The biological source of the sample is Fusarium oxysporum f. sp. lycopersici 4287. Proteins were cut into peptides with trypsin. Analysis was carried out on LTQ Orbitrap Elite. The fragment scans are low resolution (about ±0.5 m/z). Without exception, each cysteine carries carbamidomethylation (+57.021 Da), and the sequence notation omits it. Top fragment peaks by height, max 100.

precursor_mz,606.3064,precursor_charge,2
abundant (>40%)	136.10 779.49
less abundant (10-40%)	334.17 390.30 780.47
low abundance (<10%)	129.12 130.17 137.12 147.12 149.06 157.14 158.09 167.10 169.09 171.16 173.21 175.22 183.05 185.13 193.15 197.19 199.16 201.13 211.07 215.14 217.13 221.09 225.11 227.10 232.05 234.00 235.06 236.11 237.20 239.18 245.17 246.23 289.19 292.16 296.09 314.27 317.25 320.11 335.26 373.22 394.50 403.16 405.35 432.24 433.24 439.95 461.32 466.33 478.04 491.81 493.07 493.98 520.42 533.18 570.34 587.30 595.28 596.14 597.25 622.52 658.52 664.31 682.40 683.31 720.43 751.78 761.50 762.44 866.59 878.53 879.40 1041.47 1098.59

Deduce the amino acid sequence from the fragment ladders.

Converting the precursor at m/z 606.3064 (2+) to neutral mass gives 1210.598 Da.

y series, reading in from the C-terminus, initial value water plus a proton (19.018):
y1 175.22: +156.20 = R
y? 466.33: +291.11 = a gap (could be C(+57.02) + M, or K/Q + Y, in either order)
y? 595.28: +128.95 = E
y? 682.40: +87.12 = S
y? 779.49: +97.09 = P
y? 878.53: +99.04 = V
y? 1098.59: +220.06 = a gap (could be G + Y, in either order)
Subtracting the last y ion from MH+: 113.02 = L/I

In the b series, reading runs from the N-terminus and begins at a proton (1.007):
b2 171.16: +170.15 = a gap (could be A + V, or G + L/I, in either order)
b3 334.17: +163.01 = Y
b4 433.24: +99.07 = V

Joining the ladders at b 171.16 and y 1098.59: 57.14 = G

Putting the steps together: LGYVPSE[291.11 Da]R. This is not a full sequence. L stands for leucine or isoleucine, which have the same mass.

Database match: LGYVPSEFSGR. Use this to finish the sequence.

FSG weighs 291.122, for the gap of 291.11.
Calculated mass 1210.598 Da; observed 1210.598 Da.

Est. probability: 0.99
Matched peaks: 175.22 = y1, 466.33 = y4, 595.28 = y5, 682.40 = y6, 779.49 = y7, 390.30 = y7²⁺, 878.53 = y8, 439.95 = y8²⁺, 1098.59 = y10, 171.16 = b2, 334.17 = b3, 433.24 = b4, 761.50 = y7-H2O, 762.44 = y7-NH3, 317.25 = b3-NH3, 405.35 = a4, 136.10 = imm. Y, 596.14 = y5 isotope, 683.31 = y6 isotope, 780.47 = y7 isotope, 879.40 = y8 isotope